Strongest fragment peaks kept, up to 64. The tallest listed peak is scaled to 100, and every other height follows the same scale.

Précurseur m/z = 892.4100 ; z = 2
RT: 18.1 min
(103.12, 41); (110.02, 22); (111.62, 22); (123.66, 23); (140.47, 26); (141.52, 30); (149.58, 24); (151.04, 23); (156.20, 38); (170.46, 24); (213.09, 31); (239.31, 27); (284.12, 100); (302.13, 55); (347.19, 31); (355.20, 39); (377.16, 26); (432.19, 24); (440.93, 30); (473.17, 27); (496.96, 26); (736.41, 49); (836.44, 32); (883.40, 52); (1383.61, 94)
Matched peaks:
ion	m/z
b2-H2O	213.09
b3-H2O	284.12
b3	302.13
y3	347.19
y7	836.44
precursor-H2O^2	883.40
y12	1383.61
Top hit: ETAVSTEDDSHHKAEK
Reliability: good, 90%
Modified residues: none | Monoisotopic mass: 1782.8020 Da | Matched intensity: 43% | Cleavages seen: 4 of 15 | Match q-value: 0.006 | Species: Homo sapiens | Observed mass: 1782.805 Da | Residues whose order the peaks leave open: E1-A3, S5-D9, S10-K13, A14-K16

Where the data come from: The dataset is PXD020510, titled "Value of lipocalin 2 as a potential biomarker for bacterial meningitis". Sample source (organism): Homo sapiens. The sample: material: cerebrospinal fluid. For digestion, trypsin was used. Data were collected on Q Exactive HF.